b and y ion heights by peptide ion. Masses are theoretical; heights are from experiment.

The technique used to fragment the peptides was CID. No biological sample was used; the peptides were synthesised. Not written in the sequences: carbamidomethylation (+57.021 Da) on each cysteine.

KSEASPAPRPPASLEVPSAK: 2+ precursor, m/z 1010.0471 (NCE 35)
305.182	2 = y3
402.235	55 = y4
416.214	2 = b4
501.303	19 = y5
503.246	4 = b5
595.320	2 = b12^2
600.299	2 = b6
630.346	6 = y6
671.336	8 = b7
674.883	2 = y13^2
695.378	4 = b14^2
743.430	3 = y7
758.928	6 = y15^2
759.899	16 = b15^2
768.389	3 = b8
802.444	7 = y16^2
809.433	38 = b16^2
830.462	7 = y8
837.962	33 = y17^2
857.960	10 = b17^2
901.499	14 = y9
902.484	20 = y18^2
924.490	16 = b9
936.994	62 = b19^2
946.000	95 = y19^2
998.552	1 = y10
1095.604	9 = y11
1189.632	4 = b12
1276.664	2 = b13
1348.758	18 = y13
1389.749	9 = b14
1419.795	4 = y14
1516.848	24 = y15
1518.791	56 = b15
1603.880	5 = y16
1617.859	100 = b16
1674.917	3 = y17
1872.981	1 = b19
1890.992	2 = y19

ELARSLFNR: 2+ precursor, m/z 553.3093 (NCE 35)
175.119	12 = y1
243.134	3 = b2
289.162	5 = y2
396.727	3 = y6^2
432.246	5 = y7^2
436.230	19 = y3
470.272	10 = b4
488.788	100 = y8^2
557.304	2 = b5
636.346	45 = y5
670.388	8 = b6
817.457	12 = b7
931.500	25 = b8

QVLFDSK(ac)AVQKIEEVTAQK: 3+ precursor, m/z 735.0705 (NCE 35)
228.134	4 = b2
275.171	1 = y2
341.218	3 = b3
346.208	7 = y3
430.729	2 = b7^2
447.256	19 = y4
459.251	3 = y8^2
488.287	3 = b4
523.298	8 = y9^2
546.325	9 = y5
579.811	1 = b10^2
587.327	4 = y10^2
603.314	4 = b5
636.862	7 = y11^2
643.859	4 = b11^2
672.380	13 = y12^2
675.367	25 = y6
690.346	4 = b6
700.401	7 = b12^2
757.433	14 = y13^2
764.922	6 = b13^2
800.949	44 = y14^2
804.410	42 = y7
829.443	5 = b14^2
858.462	54 = y15^2
860.451	6 = b7
878.978	11 = b15^2
917.494	11 = y8
929.501	9 = b16^2
931.997	48 = y16^2
965.020	4 = b17^2
988.539	100 = y17^2
1029.049	8 = b18^2
1030.557	3 = b9
1038.073	2 = y18^2
1045.589	6 = y9
1158.615	3 = b10
1173.647	2 = y10
1343.753	1 = y12

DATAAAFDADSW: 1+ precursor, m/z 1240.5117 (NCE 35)
430.193	3 = b5
501.230	8 = b6
648.299	20 = b7
740.289	17 = y6
763.326	18 = b8
811.326	16 = y7
834.363	35 = b9
882.363	12 = y8
949.390	33 = b10
953.400	8 = y9
1036.422	100 = b11
1054.448	9 = y10

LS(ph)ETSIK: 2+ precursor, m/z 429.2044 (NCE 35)
147.113	19 = y1
260.197	14 = y2
281.090	46 = b2
347.229	37 = y3
372.662	7 = y6^2
410.132	12 = b3
448.277	50 = y4
511.180	7 = b4
577.319	100 = y5
598.212	5 = b5
711.296	7 = b6
744.318	74 = y6

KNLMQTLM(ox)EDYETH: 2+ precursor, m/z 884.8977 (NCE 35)
257.124	13 = y2
356.229	7 = b3
386.167	13 = y3
470.671	13 = y7^2
487.270	20 = b4
549.230	73 = y4
577.737	13 = y9^2
610.786	7 = b10^2
615.328	20 = b5
664.257	40 = y5
707.287	20 = y11^2
716.376	27 = b6
763.829	7 = y12^2
793.300	60 = y6
807.363	93 = b13^2
820.850	53 = y13^2
829.460	73 = b7
940.335	60 = y7
976.495	20 = b8
1053.419	53 = y8
1105.538	33 = b9
1154.467	100 = y9
1220.565	100 = b10
1282.526	33 = y10
1383.628	27 = b11
1413.566	40 = y11
1512.671	67 = b12
1526.650	20 = y12
1613.719	100 = b13
1640.693	20 = y13

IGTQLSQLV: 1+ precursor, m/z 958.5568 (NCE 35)
400.219	7 = b4
513.303	9 = b5
559.345	2 = y5
600.335	5 = b6
687.404	7 = y6
728.394	37 = b7
788.451	8 = y7
841.478	100 = b8
845.473	2 = y8

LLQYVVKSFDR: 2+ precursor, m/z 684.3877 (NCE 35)
227.175	8 = b2
290.146	4 = y2
326.674	2 = y5^2
355.234	23 = b3
376.208	7 = y6^2
425.743	1 = y7^2
437.214	15 = y3
507.274	12 = y8^2
518.297	20 = b4
524.246	92 = y4
571.304	81 = y9^2
617.366	27 = b5
627.846	42 = y10^2
652.341	79 = y5
716.434	15 = b6
751.410	100 = y6
844.529	3 = b7
850.478	64 = y7
931.561	7 = b8
1013.541	68 = y8
1141.600	22 = y9
1193.656	22 = b10

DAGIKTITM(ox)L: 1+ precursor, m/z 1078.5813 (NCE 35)
357.177	11 = b4
380.185	4 = y3
485.272	8 = b5
493.269	1 = y4
586.320	30 = b6
594.317	6 = y5
699.404	64 = b7
722.412	29 = y6
800.451	37 = b8
835.496	5 = y7
892.517	22 = y8
947.487	60 = b9
963.554	100 = y9

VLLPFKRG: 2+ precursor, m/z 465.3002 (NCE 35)
213.160	44 = b2
302.682	16 = y5^2
326.244	10 = b3
349.734	2 = b6^2
359.224	49 = y6^2
360.235	18 = y3
415.766	9 = y7^2
427.784	2 = b7^2
507.304	3 = y4
604.357	100 = y5
717.441	23 = y6
830.525	1 = y7

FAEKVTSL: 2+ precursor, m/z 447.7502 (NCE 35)
132.102	4 = y1
219.134	46 = y2
320.182	5 = y3
348.155	6 = b3
374.216	2 = y7^2
382.203	7 = b7^2
419.250	3 = y4
476.250	3 = b4
547.345	14 = y5
575.319	7 = b5
676.388	100 = y6
747.425	14 = y7
763.398	19 = b7

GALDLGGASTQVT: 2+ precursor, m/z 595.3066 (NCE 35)
219.134	6 = y2
242.150	2 = b3
347.193	2 = y3
357.177	9 = b4
448.240	9 = y4
470.261	30 = b5
527.282	13 = b6
535.272	100 = y5
584.304	5 = b7
606.309	2 = y6
655.341	26 = b8
663.331	6 = y7
720.352	36 = y8
742.373	11 = b9
833.436	11 = y9
843.421	6 = b10
948.463	5 = y10
971.479	43 = b11
1070.548	39 = b12

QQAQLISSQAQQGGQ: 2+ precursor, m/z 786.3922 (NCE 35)
261.119	3 = y3
328.162	2 = b3
389.178	7 = y4
456.220	4 = b4
517.237	6 = y5
569.304	9 = b5
588.274	13 = y6
682.388	86 = b6
716.332	7 = y7
769.420	21 = b7
803.364	14 = y8
856.452	6 = b8
890.396	100 = y9
984.511	13 = b9
1003.480	15 = y10
1055.548	10 = b10
1116.564	8 = y11
1183.607	12 = b11
1244.623	3 = y12
1311.665	10 = b12
1368.687	2 = b13
1425.708	10 = b14

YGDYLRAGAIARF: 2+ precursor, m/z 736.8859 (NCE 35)
336.119	4 = b3
393.224	3 = y3
487.798	3 = y9^2
506.309	4 = y4
569.330	100 = y10^2
576.296	1 = b11^2
577.346	3 = y5
626.844	7 = y11^2
634.367	8 = y6
654.346	20 = b12^2
655.354	17 = y12^2
705.404	24 = y7
768.367	5 = b6
967.463	5 = b9
1080.547	5 = b10
1151.584	7 = b11